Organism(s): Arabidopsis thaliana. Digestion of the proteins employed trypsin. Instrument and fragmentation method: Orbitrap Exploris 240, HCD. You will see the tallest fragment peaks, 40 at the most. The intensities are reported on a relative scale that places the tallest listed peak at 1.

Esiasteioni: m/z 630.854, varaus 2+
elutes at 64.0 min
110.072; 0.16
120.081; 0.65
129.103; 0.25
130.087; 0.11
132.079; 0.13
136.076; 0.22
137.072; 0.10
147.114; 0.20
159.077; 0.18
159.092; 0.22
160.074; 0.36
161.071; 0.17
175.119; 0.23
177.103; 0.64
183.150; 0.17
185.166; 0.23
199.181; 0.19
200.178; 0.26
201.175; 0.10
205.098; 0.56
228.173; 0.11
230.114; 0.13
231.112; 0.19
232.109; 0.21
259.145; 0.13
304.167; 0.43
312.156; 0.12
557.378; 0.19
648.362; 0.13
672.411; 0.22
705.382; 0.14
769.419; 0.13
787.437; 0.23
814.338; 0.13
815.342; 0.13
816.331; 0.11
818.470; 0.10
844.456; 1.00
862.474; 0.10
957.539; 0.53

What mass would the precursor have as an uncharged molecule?
1259.693 Da; that is (m/z − 1.00728) times 2.

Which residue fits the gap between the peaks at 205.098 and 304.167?
The gap equals 99.069 and corresponds to valine (V), which has a residue mass of 99.068.

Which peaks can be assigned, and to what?
* 175.119 = y1 +R
* 557.378 = y5
* 672.411 = y6 +D
* 787.437 = y7 +N[+0.9840]
* 844.456 = y8 +G
* 957.539 = y9 +L
* 205.098 = b2 +GF
* 304.167 = b3 +V
* 769.419 = y7-H2O
* 177.103 = a2
* 120.081 = F immonium

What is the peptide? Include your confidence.
* GFVLGN[+0.9840]DGVLLR | 99%